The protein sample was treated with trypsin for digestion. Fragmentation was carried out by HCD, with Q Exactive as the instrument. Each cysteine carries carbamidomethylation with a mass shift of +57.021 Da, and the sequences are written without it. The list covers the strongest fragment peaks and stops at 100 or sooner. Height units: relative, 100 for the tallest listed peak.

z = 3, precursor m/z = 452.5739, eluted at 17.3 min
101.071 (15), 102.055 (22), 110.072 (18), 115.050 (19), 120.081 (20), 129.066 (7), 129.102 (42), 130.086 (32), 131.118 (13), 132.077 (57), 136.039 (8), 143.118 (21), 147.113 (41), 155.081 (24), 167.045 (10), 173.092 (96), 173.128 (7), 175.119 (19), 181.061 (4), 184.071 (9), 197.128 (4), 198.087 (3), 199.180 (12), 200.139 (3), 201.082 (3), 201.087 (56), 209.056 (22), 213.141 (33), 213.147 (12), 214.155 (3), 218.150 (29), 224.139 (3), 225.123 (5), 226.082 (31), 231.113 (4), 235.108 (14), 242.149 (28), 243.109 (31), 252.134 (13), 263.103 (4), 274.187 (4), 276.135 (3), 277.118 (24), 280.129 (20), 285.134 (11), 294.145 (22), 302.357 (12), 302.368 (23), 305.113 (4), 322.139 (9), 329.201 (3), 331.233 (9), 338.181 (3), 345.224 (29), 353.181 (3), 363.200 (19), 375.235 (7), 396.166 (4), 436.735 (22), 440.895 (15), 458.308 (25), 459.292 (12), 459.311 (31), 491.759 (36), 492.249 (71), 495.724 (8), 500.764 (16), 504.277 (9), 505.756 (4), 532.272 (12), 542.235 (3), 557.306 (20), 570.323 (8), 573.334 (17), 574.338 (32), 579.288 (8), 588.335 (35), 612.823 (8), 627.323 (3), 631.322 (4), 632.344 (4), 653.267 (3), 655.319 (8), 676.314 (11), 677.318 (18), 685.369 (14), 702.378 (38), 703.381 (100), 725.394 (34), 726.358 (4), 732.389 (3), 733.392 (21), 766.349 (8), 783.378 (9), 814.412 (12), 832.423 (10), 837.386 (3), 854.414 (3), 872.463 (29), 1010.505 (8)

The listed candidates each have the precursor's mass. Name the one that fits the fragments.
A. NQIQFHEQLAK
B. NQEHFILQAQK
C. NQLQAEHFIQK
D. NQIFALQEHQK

A
Matched ions (b and y): 13 for A, 5 for B, 6 for C and 4 for D.

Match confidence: 0.99
Identified fragments: 101.071 imm(Q) | 102.055 imm(E) | 110.072 imm(H) | 120.081 imm(F) | 129.102 y1-H2O | 130.086 y1-NH3 | 147.113 y1 | 200.139 y2-H2O | 218.150 y2 | 226.082 b2-NH3 | 243.109 b2 | 331.233 y3 | 338.181 b3-H2O | 363.200 y6^2 | 436.735 y7^2 | 459.292 y4 | 491.759 y8-H2O^2 | 492.249 y8-NH3^2 | 500.764 y8^2 | 542.235 internal QFHE | 557.306 y9^2 | 570.323 y5-H2O | 588.335 y5 | 612.823 y10-NH3^2 | 631.322 b5 | 725.394 y6 | 872.463 y7